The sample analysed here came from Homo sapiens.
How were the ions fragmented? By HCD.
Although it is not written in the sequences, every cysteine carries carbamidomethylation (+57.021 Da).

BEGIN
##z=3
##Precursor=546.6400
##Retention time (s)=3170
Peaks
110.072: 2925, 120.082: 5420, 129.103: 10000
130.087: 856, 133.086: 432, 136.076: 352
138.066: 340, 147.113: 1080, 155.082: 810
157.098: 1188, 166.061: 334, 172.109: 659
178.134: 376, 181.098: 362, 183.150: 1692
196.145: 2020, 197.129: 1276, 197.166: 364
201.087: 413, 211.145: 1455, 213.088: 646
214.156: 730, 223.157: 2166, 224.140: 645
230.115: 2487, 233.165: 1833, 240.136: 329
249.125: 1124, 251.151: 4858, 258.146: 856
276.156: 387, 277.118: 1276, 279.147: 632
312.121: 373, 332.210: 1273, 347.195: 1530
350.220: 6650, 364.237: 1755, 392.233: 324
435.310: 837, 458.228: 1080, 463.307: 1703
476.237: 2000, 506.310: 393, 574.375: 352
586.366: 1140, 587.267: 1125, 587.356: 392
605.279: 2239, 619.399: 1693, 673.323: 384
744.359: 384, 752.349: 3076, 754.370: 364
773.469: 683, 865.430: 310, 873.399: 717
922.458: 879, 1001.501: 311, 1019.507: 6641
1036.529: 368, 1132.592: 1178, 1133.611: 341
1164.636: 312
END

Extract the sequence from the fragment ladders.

Precursor neutral mass is 1636.898 Da (m/z 546.6400, charge state 3+).

y series (read from the C-terminus; start 19.018, water plus a proton):
y1 147.113: +128.095 = K
y2 276.156: +129.043 = E
y3 347.195: +71.039 = A
y4 476.237: +129.042 = E
y5 605.279: +129.042 = E
y6 752.349: +147.070 = F
y7 865.430: +113.081 = L/I
y8 922.458: +57.028 = G
y9 1019.507: +97.049 = P
y10 1132.592: +113.085 = L/I
Taking the last y ion from MH+ leaves 505.31 = a gap, left open

b series, N-terminal residue first, counted from a proton (1.007):
b(n) 157.098: +156.091 = maybe R, or G + V; order not shown
b(n) 506.310: +349.212 = a gap, left open
b(n) 619.399: +113.089 = L/I
b(n) 773.469: +154.070 = maybe G + P; order not shown

These singly charged ions give only part of the sequence: (156.091 Da)(349.212 Da)LPGLFEEAEK. Each L may be isoleucine.

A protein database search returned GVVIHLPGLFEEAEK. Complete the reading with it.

The gap of 156.091 is GV, calculated 156.090.
The gap of 349.212 is VIH, calculated 349.211.
Its calculated mass is 1636.882 Da, and the precursor gives 1636.898.

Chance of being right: 0.90
Peak annotations:
* 110.07 = immonium H
* 120.08 = immonium F
* 129.10 = a2
* 130.09 = y1-NH3
* 147.11 = y1
* 155.08 = internal PG
* 157.10 = b2
* 183.15 = internal LP-CO
* 201.09 = internal EA
* 211.15 = internal LP
* 223.16 = internal IH-CO
* 249.13 = internal FE-CO
* 251.15 = internal IH
* 258.15 = y2-H2O
* 276.16 = y2
* 277.12 = internal FE
* 347.20 = y3
* 350.22 = internal VIH
* 364.24 = internal IHL
* 458.23 = y4-H2O
* 463.31 = internal VIHL
* 476.24 = y4
* 506.31 = b5
* 587.27 = y5-H2O
* 605.28 = y5
* 619.40 = b6
* 673.32 = internal PGLFEE
* 752.35 = y6
* 773.47 = b8
* 865.43 = y7
* 922.46 = y8
* 1001.50 = y9-H2O
* 1019.51 = y9
* 1132.59 = y10